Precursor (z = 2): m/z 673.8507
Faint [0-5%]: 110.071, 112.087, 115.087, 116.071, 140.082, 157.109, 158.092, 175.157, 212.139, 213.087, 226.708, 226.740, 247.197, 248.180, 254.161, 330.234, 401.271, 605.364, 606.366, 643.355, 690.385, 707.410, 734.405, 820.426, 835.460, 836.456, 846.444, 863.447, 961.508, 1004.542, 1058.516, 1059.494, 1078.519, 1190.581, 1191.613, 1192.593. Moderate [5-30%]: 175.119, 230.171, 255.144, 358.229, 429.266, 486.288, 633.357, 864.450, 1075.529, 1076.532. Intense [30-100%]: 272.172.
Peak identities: 175.119: y1 +R, 272.172: y2 +P, 358.229: b1 +[TMT6plex]-Q, 429.266: b2 +A, 486.288: b3 +G, 633.357: b4 +F, 734.405: b5 +T, 863.447: b6 +E, 1075.529: b8 +PD, 157.109: y1-H2O, 158.092: y1-NH3, 254.161: y2-H2O, 255.144: y2-NH3, 330.234: a1, 401.271: a2, 605.364: a4, 835.460: a6, 213.087: internal PD, 112.087: imm(R-NH3), 230.171: whole tag
Match: [TMT6plex]-QAGFTEPDPR
How sure: very likely
Mods: a TMT 6/10/11-plex tag on the N-terminus; Formula: C56[13C]4H92N15[15N]O19; Theoretical neutral mass: 1345.6829 Da; Error: +2.9 ppm; Bonds covered: 8 of 9; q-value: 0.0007; Measured neutral mass: 1345.687 Da; Residues whose order the peaks leave open: P7-D8

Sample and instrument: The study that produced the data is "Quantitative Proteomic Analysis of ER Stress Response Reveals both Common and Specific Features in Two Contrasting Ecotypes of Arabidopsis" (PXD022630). Organism: Arabidopsis thaliana. Recorded for this sample: material: whole seedlings. Proteins were subjected to digestion with trypsin. MS instrument: Q Exactive | fragmentation: HCD.